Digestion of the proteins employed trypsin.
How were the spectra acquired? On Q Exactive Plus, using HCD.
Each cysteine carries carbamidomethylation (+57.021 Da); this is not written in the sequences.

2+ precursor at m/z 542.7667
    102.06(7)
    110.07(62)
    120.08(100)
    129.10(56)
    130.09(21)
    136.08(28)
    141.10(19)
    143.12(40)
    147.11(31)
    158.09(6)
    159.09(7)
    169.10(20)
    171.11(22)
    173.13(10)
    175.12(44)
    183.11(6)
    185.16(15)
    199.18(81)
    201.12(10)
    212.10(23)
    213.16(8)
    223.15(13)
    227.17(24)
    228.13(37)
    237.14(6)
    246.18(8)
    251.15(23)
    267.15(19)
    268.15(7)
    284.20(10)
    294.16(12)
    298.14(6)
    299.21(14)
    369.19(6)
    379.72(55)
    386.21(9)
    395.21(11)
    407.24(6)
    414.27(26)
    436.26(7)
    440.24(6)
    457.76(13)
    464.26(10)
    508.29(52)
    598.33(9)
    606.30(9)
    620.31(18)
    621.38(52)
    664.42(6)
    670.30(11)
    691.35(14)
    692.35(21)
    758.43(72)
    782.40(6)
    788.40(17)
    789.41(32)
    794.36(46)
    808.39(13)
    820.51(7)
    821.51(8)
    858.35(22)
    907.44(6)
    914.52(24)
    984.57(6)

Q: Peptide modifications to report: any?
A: Yes; oxidation on M7.

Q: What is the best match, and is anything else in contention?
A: {"LLGMSFM(ox)NR": "very likely"}

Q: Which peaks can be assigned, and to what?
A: {"175.12": "y1 +R", "670.30": "y5", "858.35": "y7 +GM", "227.17": "b2 +LL", "284.20": "b3 +G", "158.09": "y1-NH3", "606.30": "y5-CH4SO", "794.36": "y7-CH4SO", "199.18": "a2", "120.08": "imm F"}
Probable second peptide in the scan: GLGVHLSFVR [z=2] - b2 171.11, b3 228.13, b5 464.26, y4 508.29, y6 758.43, y8 914.52